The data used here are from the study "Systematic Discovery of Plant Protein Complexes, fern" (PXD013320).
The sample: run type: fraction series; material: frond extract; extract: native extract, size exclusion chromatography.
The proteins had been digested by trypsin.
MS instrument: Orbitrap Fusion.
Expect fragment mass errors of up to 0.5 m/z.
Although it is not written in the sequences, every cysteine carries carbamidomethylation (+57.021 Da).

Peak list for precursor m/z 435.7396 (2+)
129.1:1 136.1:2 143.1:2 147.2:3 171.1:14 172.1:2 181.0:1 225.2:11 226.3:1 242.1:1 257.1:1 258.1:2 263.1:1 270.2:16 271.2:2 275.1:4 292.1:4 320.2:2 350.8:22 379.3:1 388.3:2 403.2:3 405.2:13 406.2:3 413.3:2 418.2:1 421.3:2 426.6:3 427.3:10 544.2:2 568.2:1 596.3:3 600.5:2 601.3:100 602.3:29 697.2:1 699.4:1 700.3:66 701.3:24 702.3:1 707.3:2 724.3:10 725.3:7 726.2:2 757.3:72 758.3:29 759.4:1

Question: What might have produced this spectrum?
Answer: LGVYYQK
Confidence: 95%

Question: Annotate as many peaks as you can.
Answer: 601.3 y4, 757.3 y6, 700.3 y5, 602.3 y4+i, 758.3 y6+i, 701.3 y5+i, 350.8 y5^2, 270.2 b3, 171.1 b2, 405.2 a4, 724.3 b6, 275.1 y2, 147.2 y1, 596.3 b5, 258.1 y2-17, 421.3 y3-17, 707.3 b6-17

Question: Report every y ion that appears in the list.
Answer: y1, y2, y4, y5 and y6.